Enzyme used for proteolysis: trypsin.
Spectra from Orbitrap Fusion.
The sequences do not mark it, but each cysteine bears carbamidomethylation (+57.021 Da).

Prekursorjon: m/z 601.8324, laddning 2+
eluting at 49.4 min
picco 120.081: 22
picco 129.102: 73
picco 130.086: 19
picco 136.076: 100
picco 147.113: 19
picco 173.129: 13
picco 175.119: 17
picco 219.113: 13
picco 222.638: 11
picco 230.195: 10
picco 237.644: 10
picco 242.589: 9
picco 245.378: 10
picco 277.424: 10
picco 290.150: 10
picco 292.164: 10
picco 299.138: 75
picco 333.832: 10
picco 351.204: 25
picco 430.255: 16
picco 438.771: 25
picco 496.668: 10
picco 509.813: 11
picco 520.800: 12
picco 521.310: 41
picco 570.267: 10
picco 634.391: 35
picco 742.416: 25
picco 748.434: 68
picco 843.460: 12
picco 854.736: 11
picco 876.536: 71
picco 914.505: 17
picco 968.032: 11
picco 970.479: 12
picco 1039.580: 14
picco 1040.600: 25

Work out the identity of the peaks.
147.113 [y1], 351.204 [y3], 521.310 [y5], 634.391 [y6], 748.434 [y7], 876.536 [y8], 438.771 [y8²⁺], 1039.580 [y9], 129.102 [y1-H2O], 130.086 [y1-NH3], 430.255 [y8-NH3²⁺], 299.138 [a2], 292.164 [int. YK], 120.081 [imm(F)], 136.076 [imm(Y)]

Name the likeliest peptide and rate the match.
YYKNIGLGFK
Probability: 99%

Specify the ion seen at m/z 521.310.
m/z 521.310: y5, the last 5 residues (GLGFK), charge 1+.